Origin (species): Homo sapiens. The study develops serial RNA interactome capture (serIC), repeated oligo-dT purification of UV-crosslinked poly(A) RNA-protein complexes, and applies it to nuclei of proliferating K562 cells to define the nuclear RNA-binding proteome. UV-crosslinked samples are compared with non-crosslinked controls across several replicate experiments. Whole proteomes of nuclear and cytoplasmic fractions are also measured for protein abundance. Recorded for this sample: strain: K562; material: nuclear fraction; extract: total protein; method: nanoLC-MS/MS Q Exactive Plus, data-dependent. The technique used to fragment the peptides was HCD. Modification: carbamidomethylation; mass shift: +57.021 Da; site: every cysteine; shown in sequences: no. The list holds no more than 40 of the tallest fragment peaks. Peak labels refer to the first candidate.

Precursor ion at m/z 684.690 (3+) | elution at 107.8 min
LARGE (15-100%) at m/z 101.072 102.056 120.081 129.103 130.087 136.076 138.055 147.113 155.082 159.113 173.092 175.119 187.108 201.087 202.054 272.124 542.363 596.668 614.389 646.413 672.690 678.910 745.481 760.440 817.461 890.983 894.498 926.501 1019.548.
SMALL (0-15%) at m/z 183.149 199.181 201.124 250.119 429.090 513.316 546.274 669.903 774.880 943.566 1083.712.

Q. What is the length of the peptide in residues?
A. A total of 19 residues.

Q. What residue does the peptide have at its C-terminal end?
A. K, that is, lysine.

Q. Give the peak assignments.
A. 201.087 is b2; 129.103 is y1-H2O; 817.461 is y15++; 173.092 is a2; 760.440 is y14++; 136.076 is imm Y; 614.389 is y12++; 926.501 is y17++; 147.113 is y1; 272.124 is b3; 678.910 is y13++; 890.983 is y16++; 894.498 is y17-CH4SO++; 102.056 is imm E; 130.087 is y1-NH3; 745.481 is y7; 646.413 is y6; 542.363 is y10++; 201.124 is int(VT); 669.903 is y13-H2O++; 1083.712 is y10

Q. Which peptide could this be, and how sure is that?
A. {"AEAM[Oxidation]NYEGSPIKVTLATLK": 0.90}

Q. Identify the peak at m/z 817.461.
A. Peak m/z 817.461 -> y15++: the last 15 residues (NYEGSPIKVTLATLK), charge 2+.